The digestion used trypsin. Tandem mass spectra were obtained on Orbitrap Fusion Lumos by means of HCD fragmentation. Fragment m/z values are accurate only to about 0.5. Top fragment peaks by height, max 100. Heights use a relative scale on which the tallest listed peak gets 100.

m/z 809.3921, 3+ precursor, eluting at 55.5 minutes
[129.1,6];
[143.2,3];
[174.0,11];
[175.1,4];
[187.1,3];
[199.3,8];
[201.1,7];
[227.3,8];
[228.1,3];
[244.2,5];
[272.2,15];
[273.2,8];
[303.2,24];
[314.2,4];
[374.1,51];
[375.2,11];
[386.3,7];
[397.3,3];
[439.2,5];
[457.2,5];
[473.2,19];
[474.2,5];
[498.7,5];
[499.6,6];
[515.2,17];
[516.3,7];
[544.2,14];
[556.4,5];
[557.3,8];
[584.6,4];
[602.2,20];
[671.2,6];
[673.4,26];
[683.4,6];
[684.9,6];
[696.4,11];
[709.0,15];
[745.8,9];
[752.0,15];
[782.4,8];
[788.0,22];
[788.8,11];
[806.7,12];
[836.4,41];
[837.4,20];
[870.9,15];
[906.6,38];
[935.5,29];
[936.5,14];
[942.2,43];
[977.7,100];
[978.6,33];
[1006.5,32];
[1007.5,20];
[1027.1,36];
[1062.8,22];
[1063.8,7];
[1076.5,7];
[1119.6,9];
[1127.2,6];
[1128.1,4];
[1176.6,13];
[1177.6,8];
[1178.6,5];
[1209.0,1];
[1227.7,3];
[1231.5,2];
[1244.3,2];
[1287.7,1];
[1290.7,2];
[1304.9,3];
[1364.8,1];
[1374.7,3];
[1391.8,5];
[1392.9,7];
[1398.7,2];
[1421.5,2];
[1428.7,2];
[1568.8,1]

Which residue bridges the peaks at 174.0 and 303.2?
A gap of 129.2 fits glutamate (E), residue mass 129.0.

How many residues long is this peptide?
It contains 22 residues.

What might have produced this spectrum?
#1 [Acetyl]-MEAVAAAEVTERKPDNDGVEPR (0.99)

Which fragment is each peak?
mz,ion
174.0,b1
201.1,y3^2+
272.2,y2
303.2,b2
374.1,b3
375.2,b3 isotope
473.2,b4
474.2,b4 isotope
544.2,b5
557.3,y5
709.0,y20^3+
806.7,y14^2+
870.9,y15^2+
906.6,y16^2+
935.5,b17^2+
942.2,y17^2+
977.7,y18^2+
1027.1,y19^2+
1062.8,y20^2+
1127.2,y21^2+
1428.7,b13

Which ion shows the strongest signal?
You are looking at y18^2+ at m/z 977.7, which corresponds to the last 18 residues (AAAEVTERKPDNDGVEPR), charge 2+.

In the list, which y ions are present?
y2, y3, y5, y14, y15, y16, y17, y18, y19, y20 and y21.